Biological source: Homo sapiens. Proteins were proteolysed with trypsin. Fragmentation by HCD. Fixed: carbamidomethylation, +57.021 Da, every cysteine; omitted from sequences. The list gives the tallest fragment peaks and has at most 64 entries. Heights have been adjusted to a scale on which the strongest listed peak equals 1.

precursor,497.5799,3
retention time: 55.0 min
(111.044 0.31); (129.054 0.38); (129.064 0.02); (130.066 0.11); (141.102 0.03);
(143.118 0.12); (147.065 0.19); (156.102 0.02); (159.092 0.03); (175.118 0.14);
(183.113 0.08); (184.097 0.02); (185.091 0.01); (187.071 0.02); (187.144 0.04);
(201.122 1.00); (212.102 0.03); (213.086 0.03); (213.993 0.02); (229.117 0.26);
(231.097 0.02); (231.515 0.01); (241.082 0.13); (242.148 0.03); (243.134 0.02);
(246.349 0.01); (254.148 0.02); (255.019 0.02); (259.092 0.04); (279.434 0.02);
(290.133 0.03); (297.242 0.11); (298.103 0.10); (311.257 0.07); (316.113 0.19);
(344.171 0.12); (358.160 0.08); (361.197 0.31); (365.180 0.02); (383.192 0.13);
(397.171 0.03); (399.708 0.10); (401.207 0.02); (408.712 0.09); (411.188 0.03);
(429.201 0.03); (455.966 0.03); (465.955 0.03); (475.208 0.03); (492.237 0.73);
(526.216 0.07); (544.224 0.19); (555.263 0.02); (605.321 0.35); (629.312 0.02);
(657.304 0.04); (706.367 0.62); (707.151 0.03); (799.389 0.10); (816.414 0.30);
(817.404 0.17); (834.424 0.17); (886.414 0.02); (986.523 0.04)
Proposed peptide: DLEEGIQTLMWR - secure, 99%
Precursor error: -3.8 ppm; Matched intensity: 70%; Organism: Homo sapiens; Residues whose order the peaks leave open: D1-L2, E4-G5
Fragment assignments:
159.092: imm W
175.118: y_1
187.071: EG internal
201.122: a_2
229.117: b_2
231.097: EE-CO internal
241.082: EE-H2O internal
242.148: IQ internal
243.134: LE internal
259.092: EE internal
298.103: EEG-H2O internal
316.113: EEG internal
344.171: y_2-NH3
358.160: b_3
361.197: y_2
408.712: y_6-H2O++
475.208: y_3-NH3
492.237: y_3
526.216: b_5-H2O
544.224: b_5
605.321: y_4
629.312: a_6
657.304: b_6
706.367: y_5
816.414: y_6-H2O
817.404: y_6-NH3
834.424: y_6
886.414: b_8
986.523: y_8-H2O